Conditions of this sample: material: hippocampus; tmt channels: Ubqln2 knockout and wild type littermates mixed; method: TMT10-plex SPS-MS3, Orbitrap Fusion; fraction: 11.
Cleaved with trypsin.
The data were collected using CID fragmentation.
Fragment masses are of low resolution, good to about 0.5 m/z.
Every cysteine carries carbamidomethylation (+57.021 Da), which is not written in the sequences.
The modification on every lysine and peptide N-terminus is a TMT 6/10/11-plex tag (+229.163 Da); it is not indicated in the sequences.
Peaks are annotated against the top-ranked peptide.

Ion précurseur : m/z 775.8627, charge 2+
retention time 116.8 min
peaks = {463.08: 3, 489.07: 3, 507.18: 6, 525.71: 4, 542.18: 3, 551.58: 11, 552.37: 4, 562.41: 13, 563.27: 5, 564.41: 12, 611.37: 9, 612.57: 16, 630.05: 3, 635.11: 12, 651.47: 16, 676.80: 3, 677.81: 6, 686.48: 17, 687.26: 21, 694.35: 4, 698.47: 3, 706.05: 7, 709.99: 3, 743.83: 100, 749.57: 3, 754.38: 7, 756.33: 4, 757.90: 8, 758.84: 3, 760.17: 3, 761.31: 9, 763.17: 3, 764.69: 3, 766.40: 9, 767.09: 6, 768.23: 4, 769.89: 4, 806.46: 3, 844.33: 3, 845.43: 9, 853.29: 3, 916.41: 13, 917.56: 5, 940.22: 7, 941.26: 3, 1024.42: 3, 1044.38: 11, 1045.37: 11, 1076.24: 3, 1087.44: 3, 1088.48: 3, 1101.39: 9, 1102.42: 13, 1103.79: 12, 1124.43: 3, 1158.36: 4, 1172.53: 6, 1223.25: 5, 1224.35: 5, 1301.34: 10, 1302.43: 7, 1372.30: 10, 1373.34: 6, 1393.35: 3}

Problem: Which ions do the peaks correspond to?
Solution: 507.18 (y4); 635.11 (y6 +GA); 706.05 (y7 +A); 853.29 (y8 +F); 940.22 (y9 +S); 1087.44 (y10 +F); 1158.36 (y11 +A); 611.37 (b3 +YAF); 845.43 (b5 +SF); 916.41 (b6 +A); 1044.38 (b8 +GA); 1172.53 (b9 +Q); 1301.34 (b10 +E); 1372.30 (b11 +A); 489.07 (y4-H2O); 917.56 (b6 isotope); 941.26 (y9 isotope); 1302.43 (b10 isotope); 1373.34 (b11 isotope)

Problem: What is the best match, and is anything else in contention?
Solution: YAFSFAGAQEAC, 0.99

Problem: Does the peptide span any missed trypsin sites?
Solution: None.

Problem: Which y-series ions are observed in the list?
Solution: y4, y6, y7, y8, y9, y10 and y11.

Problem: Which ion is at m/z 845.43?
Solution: Peak m/z 845.43 -> b5: the first 5 residues (YAFSF), charge 1+.

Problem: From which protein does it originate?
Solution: Brevican core protein (Bcan, Q61361, Mus musculus), residues 167 to 178.